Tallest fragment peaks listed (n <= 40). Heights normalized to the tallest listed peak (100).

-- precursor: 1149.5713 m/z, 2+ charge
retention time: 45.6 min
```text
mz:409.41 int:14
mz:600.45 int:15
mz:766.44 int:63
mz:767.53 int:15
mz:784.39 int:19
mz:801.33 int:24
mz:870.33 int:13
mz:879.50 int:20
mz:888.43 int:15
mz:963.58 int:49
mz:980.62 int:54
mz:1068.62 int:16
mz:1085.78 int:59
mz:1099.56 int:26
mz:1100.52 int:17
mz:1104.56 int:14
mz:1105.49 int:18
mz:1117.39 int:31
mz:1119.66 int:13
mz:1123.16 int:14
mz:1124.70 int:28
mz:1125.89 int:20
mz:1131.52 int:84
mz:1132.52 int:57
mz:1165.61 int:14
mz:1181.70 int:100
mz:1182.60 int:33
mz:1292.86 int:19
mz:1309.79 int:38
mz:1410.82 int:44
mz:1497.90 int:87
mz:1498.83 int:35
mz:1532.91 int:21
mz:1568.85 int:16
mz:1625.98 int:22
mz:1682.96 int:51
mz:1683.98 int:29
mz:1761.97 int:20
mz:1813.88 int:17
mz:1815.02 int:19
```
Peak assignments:
409.41	y(3)
766.44	y(6)
879.50	y(7)
980.62	y(8)
1124.70	y(10)
1181.70	y(11)
1309.79	y(12)
1410.82	y(13)
1497.90	y(14)
1568.85	y(15)
1625.98	y(16)
1682.96	y(17)
1813.88	y(18)
801.33	b(9)
888.43	b(10)
1532.91	b(17)
1761.97	b(19)
963.58	y(8)-NH3
784.39	b(9)-NH3
1099.56	b(12)-H2O
767.53	y(6) 13C
1100.52	b(12)-H2O 13C
1125.89	y(10) 13C
1182.60	y(11) 13C
1498.83	y(14) 13C
1683.98	y(17) 13C
1815.02	y(18) 13C
Ranked matches:
#1 ALVSNMGGASTQGGSTLTQQYVK, very high
PTMs: none
Mass error: -1.8 ppm
Intensity explained: 71%
Cleavages seen: 14 of 22
Protein: Penicillin-binding protein (Transglycosylase/transpeptidase) (H641_04971, U1FBF6)
Position in protein: 142-164
Taxon: Cutibacterium granulosum
Precursor neutral mass: 2297.128 Da
Order not fixed by the main ion series: A1-N5, G14-S15, T18-Q19, Y21-K23

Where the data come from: Sampled organism(s): Cutibacterium granulosum DSM 20700. The proteins had been digested by trypsin. Acquisition: CID on Orbitrap Fusion Lumos. The fragment scans are low resolution (about ±0.5 m/z).